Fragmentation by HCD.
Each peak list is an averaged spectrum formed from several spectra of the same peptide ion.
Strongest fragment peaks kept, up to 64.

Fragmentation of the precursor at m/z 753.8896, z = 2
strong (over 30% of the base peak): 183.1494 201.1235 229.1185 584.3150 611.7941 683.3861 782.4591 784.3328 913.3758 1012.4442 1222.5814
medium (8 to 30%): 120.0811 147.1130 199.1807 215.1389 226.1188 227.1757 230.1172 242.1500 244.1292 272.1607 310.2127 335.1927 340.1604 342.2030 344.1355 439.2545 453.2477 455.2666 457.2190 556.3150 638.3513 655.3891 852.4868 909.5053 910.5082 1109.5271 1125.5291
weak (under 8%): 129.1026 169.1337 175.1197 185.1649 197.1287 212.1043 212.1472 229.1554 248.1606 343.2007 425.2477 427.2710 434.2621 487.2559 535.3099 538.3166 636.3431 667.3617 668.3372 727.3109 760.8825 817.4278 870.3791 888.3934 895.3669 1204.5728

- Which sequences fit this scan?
  DLLPLVEGC(diox)TVSTK
Confidence: 99%

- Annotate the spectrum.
  y1-18 129.1026; y1 147.1130; a2 201.1235; b2 229.1185; b2 isotope 230.1172; y2 248.1606; int(PLV) 310.2127; y3 335.1927; b3 342.2030; b3 isotope 343.2007; y4 434.2621; b4 439.2545; y5 535.3099

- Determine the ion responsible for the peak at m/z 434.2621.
  That's y4 at m/z 434.2621, in other words the last 4 residues (VSTK), charge 1+.

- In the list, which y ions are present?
  y1, y2, y3, y4 and y5.